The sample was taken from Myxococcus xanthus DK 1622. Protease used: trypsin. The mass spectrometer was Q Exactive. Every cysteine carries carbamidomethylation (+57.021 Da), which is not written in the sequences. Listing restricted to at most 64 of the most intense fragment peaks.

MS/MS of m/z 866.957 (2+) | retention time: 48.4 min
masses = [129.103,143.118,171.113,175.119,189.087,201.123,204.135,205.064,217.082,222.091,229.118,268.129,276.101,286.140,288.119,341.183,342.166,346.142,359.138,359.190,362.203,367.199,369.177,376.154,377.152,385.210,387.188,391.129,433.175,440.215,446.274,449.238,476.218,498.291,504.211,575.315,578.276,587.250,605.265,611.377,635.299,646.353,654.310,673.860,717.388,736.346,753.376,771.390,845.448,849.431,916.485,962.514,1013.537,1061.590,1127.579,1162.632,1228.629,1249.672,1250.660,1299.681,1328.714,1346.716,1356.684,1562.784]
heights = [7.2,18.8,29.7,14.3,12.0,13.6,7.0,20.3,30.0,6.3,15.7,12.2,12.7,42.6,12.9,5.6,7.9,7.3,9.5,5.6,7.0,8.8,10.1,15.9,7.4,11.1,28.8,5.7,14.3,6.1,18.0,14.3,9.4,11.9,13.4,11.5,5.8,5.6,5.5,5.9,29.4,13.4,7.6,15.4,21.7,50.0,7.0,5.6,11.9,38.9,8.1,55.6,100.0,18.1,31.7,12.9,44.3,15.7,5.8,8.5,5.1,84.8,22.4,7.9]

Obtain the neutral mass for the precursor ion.
1731.899 Da, i.e. (m/z − 1.00728) × 2.

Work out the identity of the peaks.
y(14) 1346.716; y(10) 962.514; y(8) 736.346; b(3) 286.140; y(9) 849.431; int DT 217.082; b(2) 171.113; y(7) 635.299; b(4) 387.188; a(2) 143.118; y(11) 1061.590; y(13) 1249.672; y(14)++ 673.860; y(5) 449.238; int TV 201.123; int ADT 288.119; y(12) 1162.632; b(3)-H2O 268.129; int ST 189.087; int PSTVL 498.291; int PSTV 385.210; b(4)-H2O 369.177; y(16) 1562.784; b(7)-H2O 654.310; y(1)-H2O 129.103; b(8)-H2O 753.376; y(2) 204.135; y(4) 362.203; int PSTVLI 611.377; y(6) 578.276; a(4) 359.190; b(8) 771.390; y(14)-H2O 1328.714

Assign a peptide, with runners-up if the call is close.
{"VADTPSTVLITGESGTGK": "fairly high"}
Likely co-fragmented peptide: DIM[+15.9949]GATNPAQAAEGTIR, 2+, precursor 866.42. Ions: y(1) 175.119; b(2) 229.118; b(3) 376.154; b(4) 433.175; y(4) 446.274; b(5) 504.211; y(5) 575.315; y(6) 646.353; y(7) 717.388; y(8) 845.448; y(9) 916.485; y(10) 1013.537; y(11) 1127.579; y(12) 1228.629; y(14) 1356.684